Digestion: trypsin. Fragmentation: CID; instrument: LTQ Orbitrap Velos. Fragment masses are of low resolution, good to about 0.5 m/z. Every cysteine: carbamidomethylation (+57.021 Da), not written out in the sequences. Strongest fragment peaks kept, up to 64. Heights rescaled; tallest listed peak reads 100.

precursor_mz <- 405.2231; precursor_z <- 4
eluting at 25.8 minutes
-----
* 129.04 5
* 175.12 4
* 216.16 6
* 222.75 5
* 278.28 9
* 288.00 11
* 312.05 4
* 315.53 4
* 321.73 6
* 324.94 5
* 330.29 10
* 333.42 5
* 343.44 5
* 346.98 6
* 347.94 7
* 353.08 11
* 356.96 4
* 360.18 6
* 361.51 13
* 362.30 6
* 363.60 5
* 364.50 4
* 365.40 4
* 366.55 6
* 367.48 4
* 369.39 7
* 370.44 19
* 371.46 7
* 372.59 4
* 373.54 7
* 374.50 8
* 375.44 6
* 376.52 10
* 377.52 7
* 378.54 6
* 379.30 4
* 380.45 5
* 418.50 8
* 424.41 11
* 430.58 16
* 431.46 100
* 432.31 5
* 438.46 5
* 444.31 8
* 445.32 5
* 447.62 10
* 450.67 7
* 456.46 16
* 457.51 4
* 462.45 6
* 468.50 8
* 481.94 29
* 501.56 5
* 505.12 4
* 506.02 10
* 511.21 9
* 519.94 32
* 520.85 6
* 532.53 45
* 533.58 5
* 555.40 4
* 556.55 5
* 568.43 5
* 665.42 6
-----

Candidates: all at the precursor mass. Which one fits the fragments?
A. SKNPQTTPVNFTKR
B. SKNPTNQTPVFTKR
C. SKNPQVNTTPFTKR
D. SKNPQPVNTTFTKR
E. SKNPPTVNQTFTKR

A - SKNPQTTPVNFTKR. Matched b and y ion counts: 17 for A, 11 for B, 13 for C, 12 for D and 10 for E.

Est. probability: 0.98
Matched peaks: y7++ (431.46), y9++ (532.53), y8++ (481.94), b7-H2O++ (370.44), y11+++ (430.58), y7+++ (288.00), b3 (330.29), b5++ (278.28), y13+++ (511.21), b2 (216.16), y5 (665.42), y1 (175.12), b5 (555.40)